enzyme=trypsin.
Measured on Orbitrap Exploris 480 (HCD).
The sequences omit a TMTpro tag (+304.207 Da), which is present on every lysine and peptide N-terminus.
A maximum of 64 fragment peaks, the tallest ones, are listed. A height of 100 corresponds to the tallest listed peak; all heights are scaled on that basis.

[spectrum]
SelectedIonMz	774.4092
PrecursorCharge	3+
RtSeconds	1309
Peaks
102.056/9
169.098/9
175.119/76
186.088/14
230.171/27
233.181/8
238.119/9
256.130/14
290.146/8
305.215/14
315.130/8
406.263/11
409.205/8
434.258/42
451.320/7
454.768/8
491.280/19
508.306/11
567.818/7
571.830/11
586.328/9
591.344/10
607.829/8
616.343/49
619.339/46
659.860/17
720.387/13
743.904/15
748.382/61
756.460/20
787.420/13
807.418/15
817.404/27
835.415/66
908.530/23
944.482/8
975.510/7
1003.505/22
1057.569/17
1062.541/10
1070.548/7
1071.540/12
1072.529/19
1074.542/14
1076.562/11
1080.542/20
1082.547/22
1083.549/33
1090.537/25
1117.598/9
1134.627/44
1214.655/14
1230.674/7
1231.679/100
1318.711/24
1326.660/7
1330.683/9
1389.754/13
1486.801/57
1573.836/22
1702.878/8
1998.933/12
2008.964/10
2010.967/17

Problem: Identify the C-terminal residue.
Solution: Arginine (R)

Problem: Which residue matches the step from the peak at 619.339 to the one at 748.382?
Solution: The step is 129.043; glutamate (E) has residue mass 129.043 and matches it.

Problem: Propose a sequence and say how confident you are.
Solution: EGQESPASPPEWKDR, 0.99

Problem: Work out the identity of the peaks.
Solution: y7 = 1231.679; y1 = 175.119; b5 = 835.415; b4 = 748.382; y10 = 1486.801; y7^2 = 616.343; b3 = 619.339; y6 = 1134.627; b1 = 434.258; b5-H2O = 817.404; b8 = 1090.537; y8 = 1318.711; y4 = 908.530; b7 = 1003.505; y11 = 1573.836; b8-H2O = 1072.529; b2 = 491.280; internal-PPEWKD = 1057.569; y8^2 = 659.860; a5 = 807.418; y10^2 = 743.904; whole tag = 305.215; y7-NH3 = 1214.655; internal-SPA = 256.130; internal-GQ = 186.088; a4 = 720.387; y9 = 1389.754; y11^2 = 787.420; a1 = 406.263; a8 = 1062.541; a3 = 591.344; y6-NH3 = 1117.598; internal-SPA-H2O = 238.119; immonium E = 102.056; internal-PA = 169.098; y4^2 = 454.768; y14^2 = 944.482; y7-NH3^2 = 607.829; y12 = 1702.878; y2 = 290.146; internal-GQE = 315.130; a7 = 975.510; y6^2 = 567.818

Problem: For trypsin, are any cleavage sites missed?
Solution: No cut occurred after K13, so the count is 1.

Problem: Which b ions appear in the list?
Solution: b1, b2, b3, b4, b5, b7 and b8.

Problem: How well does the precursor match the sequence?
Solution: The expected m/z is 774.4054, making the error +4.9 ppm.